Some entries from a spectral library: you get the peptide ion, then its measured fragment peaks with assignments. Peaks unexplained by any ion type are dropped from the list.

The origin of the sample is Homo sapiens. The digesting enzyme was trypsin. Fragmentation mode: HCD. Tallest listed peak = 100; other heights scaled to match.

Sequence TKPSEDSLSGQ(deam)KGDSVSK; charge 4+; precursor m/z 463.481
129.102 / 100% "y1-H2O+"
130.086 / 9% "y1-NH3+"
147.113 / 13% "y1+"
199.108 / 2% "b4-NH3++"
212.139 / 12% "b2-H2O+"
216.134 / 9% "y2-H2O+"
230.150 / 27% "b2+"
234.145 / 28% "y2+"
268.139 / 5% "y5++"
274.103 / 2% "int(SGQ(deam))"
296.124 / 8% "int(PSE-H2O)"
314.134 / 13% "int(PSE)"
332.109 / 3% "int(SED)"
333.212 / 2% "y3+"
420.245 / 23% "y4+"
429.161 / 37% "int(PSED)"
453.732 / 3% "y9++"
497.249 / 32% "y10++"
516.195 / 8% "int(PSEDS)"
543.274 / 6% "b5+"
557.254 / 3% "b11-H2O++"
592.293 / 35% "y6+"
597.303 / 2% "y12++"
640.295 / 3% "b6-H2O+"
658.299 / 8% "b6+"
702.375 / 2% "y7-H2O+"
720.388 / 13% "y7+"
727.323 / 17% "b7-H2O+"
745.338 / 29% "b7+"
858.425 / 2% "b8+"
859.421 / 2% "b8+ isotope"
906.452 / 2% "y9+"
993.482 / 2% "y10+"
Match probability: 0.99

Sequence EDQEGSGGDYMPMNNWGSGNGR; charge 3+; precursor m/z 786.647
112.088 / 1% "imm. R-NH3"
136.076 / 31% "imm. Y"
158.093 / 2% "y1-NH3+"
159.092 / 18% "imm. W"
175.118 / 4% "y1+"
201.105 / 14% "int(MP-CO)"
227.066 / 3% "b2-H2O+"
229.099 / 12% "int(MP)"
230.077 / 2% "int(GGD)"
232.141 / 5% "y2+"
244.092 / 9% "int(DQ)"
246.091 / 2% "int(MN)"
258.109 / 5% "int(QE)"
317.108 / 2% "int(SGGD)"
343.143 / 11% "int(PMN)"
346.183 / 3% "y3+"
355.125 / 19% "b3-H2O+"
358.658 / 4% "y7-NH3++"
373.136 / 10% "b3+"
393.140 / 2% "int(GGDY)"
403.205 / 13% "y4+"
457.188 / 12% "int(PMNN)"
484.170 / 4% "b4-H2O+"
490.238 / 20% "y5+"
502.178 / 3% "b4+"
529.250 / 3% "y6-H2O+"
530.231 / 4% "y6-NH3+"
541.190 / 3% "b5-H2O+"
547.259 / 100% "y6+"
586.750 / 29% "y11-NH3++"
595.264 / 70% "y11++"
652.273 / 3% "y12-NH3++"
660.782 / 3% "y12++"
733.337 / 41% "y7+"
830.352 / 3% "y8-NH3+"
847.383 / 26% "y8+"
857.294 / 9% "b9-H2O+"
875.302 / 18% "b9+"
944.393 / 9% "y9-NH3+"
961.423 / 38% "y9+"
1020.358 / 10% "b10-H2O+"
1038.365 / 14% "b10+"
1092.458 / 16% "y10+"
1151.394 / 4% "b11-H2O+"
1169.405 / 13% "b11+"
1172.489 / 27% "y11-NH3+"
1189.518 / 89% "y11+"
Match probability: 0.99